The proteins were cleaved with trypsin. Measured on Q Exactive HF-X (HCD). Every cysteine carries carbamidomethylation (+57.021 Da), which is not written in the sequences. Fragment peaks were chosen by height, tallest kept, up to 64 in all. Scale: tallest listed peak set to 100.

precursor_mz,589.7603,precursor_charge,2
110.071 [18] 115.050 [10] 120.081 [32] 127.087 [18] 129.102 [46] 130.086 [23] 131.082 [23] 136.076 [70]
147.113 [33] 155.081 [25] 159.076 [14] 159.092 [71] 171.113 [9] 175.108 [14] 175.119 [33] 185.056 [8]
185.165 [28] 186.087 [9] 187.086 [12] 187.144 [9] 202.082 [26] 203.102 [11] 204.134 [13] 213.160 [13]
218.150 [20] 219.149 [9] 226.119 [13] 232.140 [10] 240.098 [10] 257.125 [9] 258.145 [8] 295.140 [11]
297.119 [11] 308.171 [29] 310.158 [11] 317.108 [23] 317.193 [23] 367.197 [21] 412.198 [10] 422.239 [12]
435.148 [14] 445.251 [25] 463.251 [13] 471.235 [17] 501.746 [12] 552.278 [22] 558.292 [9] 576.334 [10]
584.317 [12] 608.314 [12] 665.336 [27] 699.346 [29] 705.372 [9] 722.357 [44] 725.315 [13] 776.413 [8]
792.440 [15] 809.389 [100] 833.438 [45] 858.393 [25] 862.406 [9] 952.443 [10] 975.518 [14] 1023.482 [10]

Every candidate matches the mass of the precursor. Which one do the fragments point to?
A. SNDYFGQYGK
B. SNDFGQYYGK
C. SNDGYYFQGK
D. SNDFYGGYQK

The answer is SNDYFGQYGK, option A.

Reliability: firm
Fragment matches:
imm. F 120.081
y1-H2O 129.102
y1-NH3 130.086
imm. Y 136.076
y1 147.113
b2-NH3 185.056
b2 202.082
y2 204.134
b3 317.108
y3 367.197
y5 552.278
y6 699.346
y7 862.406
Probable co-eluting peptide: GIHYIGCGVSGGYQAAR (3+, m/z 589.29): b2 171.113, y1 175.119, b3 308.171, y3 317.193, y4 445.251, b4 471.235, b5 584.317, y5 608.314, y6 665.336, y7 722.357, y8 809.389, b8 858.393